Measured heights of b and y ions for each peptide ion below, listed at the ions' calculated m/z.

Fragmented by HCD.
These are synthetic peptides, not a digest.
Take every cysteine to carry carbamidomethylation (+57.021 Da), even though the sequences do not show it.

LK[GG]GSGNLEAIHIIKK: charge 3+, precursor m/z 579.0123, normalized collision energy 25
<pre>
147.113 (11) "y1"
275.208 (6) "y2"
319.721 (5) "y5(2+)"
336.177 (1) "b6(2+)"
356.229 (16) "b2"
376.263 (2) "y6(2+)"
388.292 (4) "y3"
392.719 (3) "b7(2+)"
411.782 (7) "y7(2+)"
413.251 (2) "b3"
457.241 (6) "b8(2+)"
476.303 (2) "y8(2+)"
492.759 (5) "b9(2+)"
501.376 (5) "y4"
532.845 (3) "y9(2+)"
557.304 (2) "b5"
617.831 (8) "b11(2+)"
638.435 (13) "y5"
661.893 (6) "y12(2+)"
671.347 (12) "b6"
674.373 (10) "b12(2+)"
690.404 (100) "y13(2+)"
730.915 (13) "b13(2+)"
751.519 (7) "y6"
784.431 (6) "b7"
794.962 (11) "b14(2+)"
811.473 (11) "y14(2+)"
822.556 (11) "y7"
913.474 (3) "b8"
951.599 (5) "y8"
984.511 (4) "b9"
1097.595 (3) "b10"
</pre>

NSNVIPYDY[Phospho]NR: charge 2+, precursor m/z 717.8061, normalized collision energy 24
<pre>
175.119 (1) "y1"
202.082 (10) "b2"
316.125 (12) "b3"
415.194 (41) "b4"
454.171 (4) "y6(2+)"
510.713 (4) "y7(2+)"
528.278 (15) "b5"
907.335 (100) "y6"
1020.419 (40) "y7"
1119.487 (6) "y8"
1233.530 (2) "y9"
</pre>

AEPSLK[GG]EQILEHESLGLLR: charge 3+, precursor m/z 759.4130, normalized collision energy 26
<pre>
201.087 (36) "b2"
462.767 (14) "y8(2+)"
583.830 (7) "y10(2+)"
658.425 (14) "y6"
768.923 (14) "y13(2+)"
787.467 (14) "y7"
889.992 (29) "y14(2+)"
924.526 (7) "y8"
946.534 (14) "y15(2+)"
990.050 (21) "y16(2+)"
1038.576 (100) "y17(2+)"
</pre>

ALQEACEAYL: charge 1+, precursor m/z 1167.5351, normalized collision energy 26
<pre>
185.128 (2) "b2"
295.165 (2) "y2"
313.187 (8) "b3"
442.230 (22) "b4"
513.267 (43) "b5"
655.276 (20) "y5"
673.297 (25) "b6"
726.313 (4) "y6"
802.340 (45) "b7"
855.355 (19) "y7"
873.377 (100) "b8"
983.414 (5) "y8"
1036.440 (51) "b9"
</pre>

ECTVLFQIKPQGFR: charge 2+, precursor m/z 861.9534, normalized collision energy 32
<pre>
175.119 (7) "y1"
290.081 (17) "b2"
322.187 (1) "y2"
379.209 (7) "y3"
391.128 (27) "b3"
487.283 (2) "y8(2+)"
490.197 (19) "b4"
507.267 (2) "y4"
560.817 (11) "y9(2+)"
603.281 (12) "b5"
604.320 (99) "y5"
617.359 (14) "y10(2+)"
666.893 (10) "y11(2+)"
717.417 (11) "y12(2+)"
732.415 (47) "y6"
750.349 (6) "b6"
797.432 (6) "y13(2+)"
845.499 (47) "y7"
878.408 (4) "b7"
973.558 (58) "y8"
991.492 (3) "b8"
1120.626 (100) "y9"
1233.710 (59) "y10"
1332.779 (10) "y11"
1433.826 (10) "y12"
</pre>

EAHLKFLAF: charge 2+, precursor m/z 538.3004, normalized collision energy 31
<pre>
166.086 (100) "y1"
237.123 (55) "y2"
338.146 (35) "b3"
438.261 (56) "y7(2+)"
451.230 (17) "b4"
455.761 (10) "b8(2+)"
625.371 (16) "y5"
726.393 (13) "b6"
738.455 (15) "y6"
839.477 (20) "b7"
910.515 (15) "b8"
</pre>

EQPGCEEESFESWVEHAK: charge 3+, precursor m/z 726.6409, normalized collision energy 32
<pre>
147.113 (9) "y1"
218.150 (6) "y2"
258.108 (25) "b2"
355.209 (24) "y3"
385.203 (2) "y6(2+)"
428.719 (8) "y7(2+)"
484.251 (27) "y4"
566.775 (5) "y9(2+)"
583.320 (29) "y5"
610.291 (2) "y10(2+)"
739.333 (2) "y12(2+)"
769.399 (20) "y6"
803.855 (2) "y13(2+)"
856.431 (36) "y7"
883.870 (7) "y14(2+)"
960.907 (100) "y16(2+)"
985.474 (24) "y8"
1132.542 (13) "y9"
1219.574 (15) "y10"
1348.617 (11) "y11"
1477.659 (7) "y12"
1606.702 (3) "y13"
</pre>